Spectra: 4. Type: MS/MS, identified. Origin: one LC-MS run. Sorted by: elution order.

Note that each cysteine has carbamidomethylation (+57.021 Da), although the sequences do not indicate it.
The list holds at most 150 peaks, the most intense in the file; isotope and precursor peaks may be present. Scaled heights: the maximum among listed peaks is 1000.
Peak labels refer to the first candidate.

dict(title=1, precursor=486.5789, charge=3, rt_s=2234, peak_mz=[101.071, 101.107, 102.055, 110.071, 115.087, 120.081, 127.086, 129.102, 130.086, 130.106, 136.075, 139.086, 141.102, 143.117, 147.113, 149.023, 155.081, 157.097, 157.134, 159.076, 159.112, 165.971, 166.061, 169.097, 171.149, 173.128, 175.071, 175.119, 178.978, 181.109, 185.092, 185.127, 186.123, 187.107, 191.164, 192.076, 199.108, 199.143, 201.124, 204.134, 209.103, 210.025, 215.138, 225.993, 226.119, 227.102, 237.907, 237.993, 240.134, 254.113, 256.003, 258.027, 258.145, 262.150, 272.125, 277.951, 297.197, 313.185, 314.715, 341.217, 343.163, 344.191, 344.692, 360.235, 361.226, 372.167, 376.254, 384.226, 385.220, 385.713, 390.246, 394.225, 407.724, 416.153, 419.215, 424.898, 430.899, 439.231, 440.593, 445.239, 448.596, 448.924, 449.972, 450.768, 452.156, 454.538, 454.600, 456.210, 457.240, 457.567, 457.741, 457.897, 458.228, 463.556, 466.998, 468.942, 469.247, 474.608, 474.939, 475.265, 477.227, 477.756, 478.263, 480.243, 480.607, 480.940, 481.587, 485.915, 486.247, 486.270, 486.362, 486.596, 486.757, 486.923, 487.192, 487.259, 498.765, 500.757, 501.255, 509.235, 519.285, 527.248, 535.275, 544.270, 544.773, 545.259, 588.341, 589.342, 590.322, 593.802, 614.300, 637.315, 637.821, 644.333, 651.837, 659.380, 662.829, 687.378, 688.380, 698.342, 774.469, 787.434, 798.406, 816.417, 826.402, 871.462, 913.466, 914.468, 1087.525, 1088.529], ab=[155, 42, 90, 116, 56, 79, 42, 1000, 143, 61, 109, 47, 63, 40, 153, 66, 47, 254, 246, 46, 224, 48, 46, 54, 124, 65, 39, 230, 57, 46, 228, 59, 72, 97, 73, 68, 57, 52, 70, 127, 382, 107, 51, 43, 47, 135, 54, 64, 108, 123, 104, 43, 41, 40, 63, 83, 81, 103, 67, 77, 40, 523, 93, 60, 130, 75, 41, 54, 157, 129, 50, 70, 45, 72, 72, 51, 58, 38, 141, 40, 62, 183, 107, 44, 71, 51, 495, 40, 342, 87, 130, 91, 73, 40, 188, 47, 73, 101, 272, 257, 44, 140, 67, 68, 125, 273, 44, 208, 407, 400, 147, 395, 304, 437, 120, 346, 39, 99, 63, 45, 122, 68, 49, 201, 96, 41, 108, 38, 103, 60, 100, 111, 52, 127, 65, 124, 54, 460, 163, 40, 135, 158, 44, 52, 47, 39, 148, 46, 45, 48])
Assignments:
344.191: y6++
687.378: y6
457.240: y8++
157.097: a2
175.119: y1
185.092: b2
544.270: y10++
688.380: y6 iso1
913.466: y8
457.741: y8++ iso1
254.113: b3-H2O
519.285: y4
637.315: y12++
590.322: y5
500.757: y9++
544.773: y10++ iso1
344.692: y6++ iso1
457.897: y13+++ iso1
102.055: imm(E)
457.567: y13+++
458.228: y13+++ iso2
527.248: b6-H2O
272.125: b3
501.255: y9++ iso1
593.802: y11++
816.417: y7
637.821: y12++ iso1
390.246: y3
535.275: y10-H2O++
1088.529: y10 iso1
914.468: y8 iso1
1087.525: y10
798.406: y7-H2O
101.107: imm(K)
545.259: b6
262.150: y2
Candidates:
1) SPSVSSPEPAEKSR: firm, 99%

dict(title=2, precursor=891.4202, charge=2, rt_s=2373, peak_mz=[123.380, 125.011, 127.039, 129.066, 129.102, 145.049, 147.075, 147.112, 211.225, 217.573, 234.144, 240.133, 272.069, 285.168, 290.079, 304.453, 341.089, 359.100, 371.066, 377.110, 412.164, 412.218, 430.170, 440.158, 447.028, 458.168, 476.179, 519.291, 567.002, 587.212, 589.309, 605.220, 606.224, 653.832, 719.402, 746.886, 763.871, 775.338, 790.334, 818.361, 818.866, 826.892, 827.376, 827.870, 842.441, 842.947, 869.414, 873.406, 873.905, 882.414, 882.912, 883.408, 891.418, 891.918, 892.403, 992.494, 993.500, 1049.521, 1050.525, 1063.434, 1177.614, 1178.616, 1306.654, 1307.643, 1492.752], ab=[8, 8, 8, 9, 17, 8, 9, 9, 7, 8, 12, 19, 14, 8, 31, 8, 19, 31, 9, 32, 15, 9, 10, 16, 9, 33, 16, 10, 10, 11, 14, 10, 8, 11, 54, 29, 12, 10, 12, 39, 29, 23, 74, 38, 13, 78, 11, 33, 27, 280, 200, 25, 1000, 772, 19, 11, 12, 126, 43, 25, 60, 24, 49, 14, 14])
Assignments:
891.418: parent++
891.918: parent++ iso1
882.414: parent-H2O++
882.912: parent-H2O++ iso1
1049.521: y10
1177.614: y11
719.402: y6
1306.654: y12
1050.525: y10 iso1
818.361: b15++
458.168: b4-H2O
377.110: b3
290.079: b2
359.100: b3-H2O
746.886: y14++
818.866: b15++ iso1
883.408: parent-H2O++ iso2
1063.434: b10
1178.616: y11 iso1
826.892: y15++
129.102: y1-H2O
476.179: b4
1492.752: y14
272.069: b2-H2O
589.309: y11++
790.334: b7
234.144: y2
993.500: y9 iso1
587.212: b5-H2O
653.832: y12++
992.494: y9
605.220: b5
519.291: y4
147.112: y1
606.224: b5 iso1
Candidates:
1) ECSVEKGTGDSLRESK: firm, 99%

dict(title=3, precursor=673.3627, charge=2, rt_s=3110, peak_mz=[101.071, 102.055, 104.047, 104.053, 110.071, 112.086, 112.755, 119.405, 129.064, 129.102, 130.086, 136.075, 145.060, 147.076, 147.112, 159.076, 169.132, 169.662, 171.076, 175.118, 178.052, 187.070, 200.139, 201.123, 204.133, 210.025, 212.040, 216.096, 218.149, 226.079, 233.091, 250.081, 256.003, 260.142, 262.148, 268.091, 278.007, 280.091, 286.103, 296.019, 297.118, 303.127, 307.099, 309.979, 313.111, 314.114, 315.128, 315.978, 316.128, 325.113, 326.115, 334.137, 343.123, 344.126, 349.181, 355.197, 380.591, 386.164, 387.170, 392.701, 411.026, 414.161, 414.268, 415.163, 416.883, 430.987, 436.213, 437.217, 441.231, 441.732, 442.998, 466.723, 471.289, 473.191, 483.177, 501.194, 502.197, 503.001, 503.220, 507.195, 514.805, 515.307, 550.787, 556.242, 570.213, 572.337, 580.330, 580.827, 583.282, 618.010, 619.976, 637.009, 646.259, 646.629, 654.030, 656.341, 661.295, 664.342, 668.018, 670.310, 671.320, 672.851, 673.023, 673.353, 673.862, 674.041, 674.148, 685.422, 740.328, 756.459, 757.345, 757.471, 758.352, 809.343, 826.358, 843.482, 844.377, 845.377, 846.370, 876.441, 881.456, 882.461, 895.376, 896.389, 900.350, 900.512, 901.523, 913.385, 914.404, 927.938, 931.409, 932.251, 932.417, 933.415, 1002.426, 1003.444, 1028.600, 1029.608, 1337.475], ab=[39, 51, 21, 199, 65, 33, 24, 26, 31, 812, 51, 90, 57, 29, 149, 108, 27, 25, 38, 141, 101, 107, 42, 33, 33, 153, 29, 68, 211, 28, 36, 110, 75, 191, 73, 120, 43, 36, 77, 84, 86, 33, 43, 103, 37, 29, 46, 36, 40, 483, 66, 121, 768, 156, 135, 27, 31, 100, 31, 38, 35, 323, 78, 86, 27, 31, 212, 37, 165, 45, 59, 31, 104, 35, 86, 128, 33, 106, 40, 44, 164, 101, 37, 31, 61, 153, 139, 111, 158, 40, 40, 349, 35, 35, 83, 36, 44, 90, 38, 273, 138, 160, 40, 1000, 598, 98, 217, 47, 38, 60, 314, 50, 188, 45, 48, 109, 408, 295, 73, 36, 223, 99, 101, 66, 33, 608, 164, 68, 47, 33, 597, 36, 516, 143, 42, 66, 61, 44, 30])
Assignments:
673.353: parent++
129.102: y1-H2O
900.512: y10
757.345: b8-NH3
218.149: y2
104.053: imm(M)
758.352: b8-NH3 iso1
901.523: y10 iso1
514.805: y11++
572.337: y6
147.112: y1
580.330: y12++
580.827: y12++ iso1
843.482: y9
159.076: a2
187.070: b2
471.289: y5
515.307: y11++ iso1
414.268: y4
216.096: internal-GSA
1028.600: y11
756.459: y8
102.055: imm(E)
130.086: y1-NH3
685.422: y7
661.295: b7
1029.608: y11 iso1
200.139: y2-H2O
503.220: b5
201.123: y2-NH3
466.723: b10++
355.197: internal-TGPV
Candidates:
1) GEMKGSAITGPVAK: firm, 99%

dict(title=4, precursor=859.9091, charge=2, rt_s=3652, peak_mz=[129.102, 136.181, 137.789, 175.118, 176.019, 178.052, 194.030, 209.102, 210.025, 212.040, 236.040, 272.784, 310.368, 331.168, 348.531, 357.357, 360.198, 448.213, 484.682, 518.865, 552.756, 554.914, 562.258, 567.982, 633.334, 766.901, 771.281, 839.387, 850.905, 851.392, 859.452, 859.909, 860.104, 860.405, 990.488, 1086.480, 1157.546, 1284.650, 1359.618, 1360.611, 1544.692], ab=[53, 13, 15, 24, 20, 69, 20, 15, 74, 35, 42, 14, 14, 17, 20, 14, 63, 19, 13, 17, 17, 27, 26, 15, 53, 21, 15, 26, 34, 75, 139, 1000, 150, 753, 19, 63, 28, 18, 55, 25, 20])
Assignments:
859.909: parent++
860.405: parent++ iso1
851.392: parent-NH3++
1086.480: y10
360.198: y3
1359.618: b12
633.334: b5
850.905: parent-H2O++
1157.546: b10
562.258: y5
1360.611: b12 iso1
175.118: y1
1544.692: b14
Candidates:
1) LSRFEPPQSDSDGQR: good, 90%

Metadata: The study's record names Homo sapiens and Mus musculus. Cleavage enzyme: trypsin. Instrument | Q Exactive.